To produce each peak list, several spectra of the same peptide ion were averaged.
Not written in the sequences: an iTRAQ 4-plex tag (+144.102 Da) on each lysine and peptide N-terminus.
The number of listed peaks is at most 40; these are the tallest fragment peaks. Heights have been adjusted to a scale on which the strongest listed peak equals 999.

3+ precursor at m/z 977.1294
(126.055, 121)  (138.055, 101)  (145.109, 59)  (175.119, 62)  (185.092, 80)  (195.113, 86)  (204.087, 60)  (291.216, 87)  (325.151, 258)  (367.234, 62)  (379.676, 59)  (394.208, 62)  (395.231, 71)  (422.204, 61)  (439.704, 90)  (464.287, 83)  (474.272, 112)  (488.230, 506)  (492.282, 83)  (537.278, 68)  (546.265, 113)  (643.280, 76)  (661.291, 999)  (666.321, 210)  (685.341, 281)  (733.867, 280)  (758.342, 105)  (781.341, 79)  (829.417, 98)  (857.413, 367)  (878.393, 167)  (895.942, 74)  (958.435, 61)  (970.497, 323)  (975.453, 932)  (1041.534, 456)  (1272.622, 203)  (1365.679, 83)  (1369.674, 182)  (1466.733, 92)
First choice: AGSGEDPVLAPSGT(+79.97)PPPSIPPDETFGGR
Confidence in the match: leaning, 65%
Competing matches: AGSGEDPVLAPS(+79.97)GTPPPSIPPDETFGGR, doubtful, 35%
Positional isomers that this scan does not fully resolve.
Protein match: Proline-, glutamic acid- and leucine-rich protein 1 (Pelp1, Q9DBD5); Species: Mus musculus
Interpreted peaks (top candidate):
  661.291 b6+
  975.453 y9+
  488.230 y9++
  1041.534 b10+
  857.413 b8+
  970.497 b9+
  685.341 y13++
  733.867 y14++
  325.151 y6-NH3++
  666.321 y6+
  1272.622 y12+
  1369.674 y13+
  878.393 y8+
  546.265 b5+
  758.342 b7+
  829.417 a8+
  1466.733 y14+
  439.704 y8++
  195.113 internal PP
  1365.679 b14-H3PO4+
  492.282 internal PPPSI
  185.092 internal PS
  781.341 y7+
  643.280 b6-H2O+
  895.942 y18-H3PO4++
  395.231 internal PPSI
  537.278 y5+
  175.119 y1+
  958.435 y9-NH3+
  145.109 tag ion

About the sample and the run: The sample analysed here came from Mus musculus. Frag. method: HCD.